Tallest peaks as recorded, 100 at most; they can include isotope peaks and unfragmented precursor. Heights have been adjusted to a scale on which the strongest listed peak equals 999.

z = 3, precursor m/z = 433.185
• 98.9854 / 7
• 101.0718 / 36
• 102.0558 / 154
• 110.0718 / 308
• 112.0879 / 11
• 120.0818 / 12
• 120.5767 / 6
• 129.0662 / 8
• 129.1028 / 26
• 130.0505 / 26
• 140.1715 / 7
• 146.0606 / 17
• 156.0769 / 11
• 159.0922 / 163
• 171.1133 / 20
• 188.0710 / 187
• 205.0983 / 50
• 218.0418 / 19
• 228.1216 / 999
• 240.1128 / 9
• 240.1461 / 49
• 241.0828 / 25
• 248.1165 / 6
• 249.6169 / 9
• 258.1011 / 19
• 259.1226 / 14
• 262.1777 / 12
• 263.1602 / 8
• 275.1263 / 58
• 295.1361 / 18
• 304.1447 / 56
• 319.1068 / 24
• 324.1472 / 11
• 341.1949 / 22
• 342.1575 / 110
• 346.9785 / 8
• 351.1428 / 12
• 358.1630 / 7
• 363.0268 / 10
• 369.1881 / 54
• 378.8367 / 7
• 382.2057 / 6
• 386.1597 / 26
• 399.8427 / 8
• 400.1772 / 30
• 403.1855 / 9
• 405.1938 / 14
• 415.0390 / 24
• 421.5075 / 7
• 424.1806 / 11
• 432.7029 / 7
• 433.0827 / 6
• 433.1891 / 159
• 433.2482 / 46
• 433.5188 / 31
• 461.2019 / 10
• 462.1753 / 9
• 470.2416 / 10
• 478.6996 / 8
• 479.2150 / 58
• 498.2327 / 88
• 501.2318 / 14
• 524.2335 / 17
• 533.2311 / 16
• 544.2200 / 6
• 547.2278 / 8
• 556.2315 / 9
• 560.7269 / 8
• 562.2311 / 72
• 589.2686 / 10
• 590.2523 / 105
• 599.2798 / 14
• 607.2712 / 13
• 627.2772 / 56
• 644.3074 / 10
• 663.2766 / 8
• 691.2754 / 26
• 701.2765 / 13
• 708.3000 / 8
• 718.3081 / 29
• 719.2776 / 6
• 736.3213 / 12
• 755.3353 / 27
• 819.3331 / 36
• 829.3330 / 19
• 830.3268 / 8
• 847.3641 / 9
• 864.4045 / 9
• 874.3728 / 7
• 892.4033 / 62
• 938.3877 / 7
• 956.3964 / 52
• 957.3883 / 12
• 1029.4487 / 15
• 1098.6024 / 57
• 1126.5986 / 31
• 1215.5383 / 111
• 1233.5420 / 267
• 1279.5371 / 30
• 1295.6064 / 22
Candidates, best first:
  RM(+15.99)EEEQHHW, probability 99%
PTMs: oxidation on M2
Theoretical neutral mass: 1296.5306 Da
Matched intensity: 42%
Source protein: Zinc finger RNA-binding protein (ZFR, Q96KR1)
Organism: Homo sapiens
Order not shown by the fragments: R1-M2
Peak assignments: 101.0718 is Imm-Q, 102.0558 is Imm-E, 110.0718 is Imm-H, 112.0879 is Imm-R-NH3, 159.0922 is Imm-W, 205.0983 is y1, 240.1128 is y3²⁺, 240.1461 is b2-CH4SO, 304.1447 is b2, 324.1472 is y2-H2O, 342.1575 is y2, 369.1881 is b3-CH4SO, 403.1855 is int(QHH), 405.1938 is a3, 424.1806 is y6-H2O²⁺, 433.1891 is precursor³⁺, 478.6996 is b7²⁺, 479.2150 is y3, 498.2327 is b4-CH4SO, 544.2200 is b4-H2O, 547.2278 is b8²⁺, 562.2311 is b4, 589.2686 is y4-H2O, 590.2523 is y4-NH3, 607.2712 is y4, 627.2772 is b5-CH4SO, 663.2766 is a5, 691.2754 is b5, 718.3081 is y5-H2O, 736.3213 is y5, 755.3353 is b6-CH4SO, 819.3331 is b6, 938.3877 is b7-H2O, 956.3964 is b7, 1029.4487 is b8-CH4SO

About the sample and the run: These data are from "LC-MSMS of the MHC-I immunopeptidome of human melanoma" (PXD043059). This one is from Homo sapiens. Conditions of this sample: extract: MHC class I immunoprecipitated peptides. The samples were not digested with a protease. The measurements were made on orbitrap.